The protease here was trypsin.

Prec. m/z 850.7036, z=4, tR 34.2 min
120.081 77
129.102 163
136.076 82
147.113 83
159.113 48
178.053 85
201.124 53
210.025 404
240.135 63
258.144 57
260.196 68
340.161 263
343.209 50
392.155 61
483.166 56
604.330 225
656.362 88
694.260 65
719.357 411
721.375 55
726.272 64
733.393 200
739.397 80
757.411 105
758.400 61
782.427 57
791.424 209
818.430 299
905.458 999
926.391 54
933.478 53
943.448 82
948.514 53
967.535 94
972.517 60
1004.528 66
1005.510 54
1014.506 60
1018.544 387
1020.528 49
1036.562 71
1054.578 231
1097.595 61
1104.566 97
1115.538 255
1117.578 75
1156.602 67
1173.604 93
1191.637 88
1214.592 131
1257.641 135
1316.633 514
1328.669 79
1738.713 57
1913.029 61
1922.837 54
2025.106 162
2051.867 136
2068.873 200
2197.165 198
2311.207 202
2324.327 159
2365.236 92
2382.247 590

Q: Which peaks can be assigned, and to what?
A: {"y1": 147.11, "y6": 604.33, "y7": 719.36, "y8": 818.43, "y9": 905.46, "y10": 1018.54, "y22^2": 1173.60, "y27^3": 948.51, "b2": 258.14, "b6": 656.36, "b7": 757.41, "b9": 967.54, "b10": 1054.58, "b17": 1913.03, "b20": 2197.17, "b21": 2311.21, "b22": 2382.25, "b22^2": 1191.64, "b29^3": 1004.53, "y1-18": 129.10, "b2-18": 240.14, "b7-18": 739.40, "b10-18": 1036.56, "b22-17": 2365.24, "int. VT": 201.12, "imm. Y": 136.08}

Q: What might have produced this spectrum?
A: {"EKGIEVTPLSPYLDKELLGNNALSVDGSAIEK": "98%"}

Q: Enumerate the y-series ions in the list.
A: y1, y6, y7, y8, y9, y10, y22 and y27.

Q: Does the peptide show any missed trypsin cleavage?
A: Number missed: 2, directly after K2 and K15.

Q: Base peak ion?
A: That peak, m/z 905.458, is y9: the last 9 residues (SVDGSAIEK), charge 1+.

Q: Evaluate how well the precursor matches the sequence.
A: Calculated m/z 850.7028 implies an error of +0.9 ppm.